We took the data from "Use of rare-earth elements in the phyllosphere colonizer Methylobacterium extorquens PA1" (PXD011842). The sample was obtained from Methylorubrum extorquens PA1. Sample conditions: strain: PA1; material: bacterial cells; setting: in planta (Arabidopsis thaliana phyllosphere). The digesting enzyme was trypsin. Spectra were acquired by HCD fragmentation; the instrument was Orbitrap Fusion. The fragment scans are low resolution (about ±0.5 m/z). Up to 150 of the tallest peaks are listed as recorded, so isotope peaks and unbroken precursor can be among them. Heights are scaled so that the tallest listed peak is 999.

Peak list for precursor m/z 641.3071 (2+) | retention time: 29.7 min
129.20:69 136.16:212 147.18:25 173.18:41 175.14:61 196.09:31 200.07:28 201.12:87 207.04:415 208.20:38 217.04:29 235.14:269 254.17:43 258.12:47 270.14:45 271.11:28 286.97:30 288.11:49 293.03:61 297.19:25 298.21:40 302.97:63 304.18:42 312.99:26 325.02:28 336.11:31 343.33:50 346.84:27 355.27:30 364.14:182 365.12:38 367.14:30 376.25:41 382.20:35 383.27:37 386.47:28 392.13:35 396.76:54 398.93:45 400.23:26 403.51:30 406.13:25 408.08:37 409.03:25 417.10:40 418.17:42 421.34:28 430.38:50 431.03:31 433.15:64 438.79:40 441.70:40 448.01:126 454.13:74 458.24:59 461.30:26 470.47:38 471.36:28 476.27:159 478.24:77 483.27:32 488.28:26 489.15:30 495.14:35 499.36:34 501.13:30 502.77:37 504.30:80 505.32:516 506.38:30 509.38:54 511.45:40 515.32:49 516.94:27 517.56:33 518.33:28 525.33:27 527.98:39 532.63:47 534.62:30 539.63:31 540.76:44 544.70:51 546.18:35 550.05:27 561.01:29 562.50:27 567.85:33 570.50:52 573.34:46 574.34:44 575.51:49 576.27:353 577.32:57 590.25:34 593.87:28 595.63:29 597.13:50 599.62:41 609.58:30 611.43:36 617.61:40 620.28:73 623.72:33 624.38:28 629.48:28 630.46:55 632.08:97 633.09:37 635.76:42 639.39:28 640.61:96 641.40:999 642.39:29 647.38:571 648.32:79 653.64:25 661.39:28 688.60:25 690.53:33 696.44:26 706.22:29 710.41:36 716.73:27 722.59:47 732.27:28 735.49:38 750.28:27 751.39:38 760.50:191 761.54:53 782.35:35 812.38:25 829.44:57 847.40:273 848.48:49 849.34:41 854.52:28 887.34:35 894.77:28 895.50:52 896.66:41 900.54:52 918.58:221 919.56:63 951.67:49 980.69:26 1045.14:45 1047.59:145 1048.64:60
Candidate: AYEASLAAGGSER
How sure: very high
Competing matches: nothing close
Modified residues: none; Formula: C53H84N16O21; Precursor mass error: -0.0 ppm; Intensity explained: 40%; Bonds covered: 8 of 12; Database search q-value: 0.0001; Observed mass: 1280.600 Da; Residues the ladder does not order: A1-Y2, G9-E12
Ions assigned: 175.14 = y1; 505.32 = y5; 576.27 = y6; 647.38 = y7; 760.50 = y8; 847.40 = y9; 918.58 = y10; 1047.59 = y11; 235.14 = b2; 364.14 = b3; 829.44 = y9-H2O; 900.54 = y10-H2O; 504.30 = b5-H2O; 207.04 = a2; 136.16 = imm Y; 365.12 = b3 isotope; 506.38 = y5 isotope; 577.32 = y6 isotope; 648.32 = y7 isotope; 761.54 = y8 isotope; 848.48 = y9 isotope; 919.56 = y10 isotope; 1048.64 = y11 isotope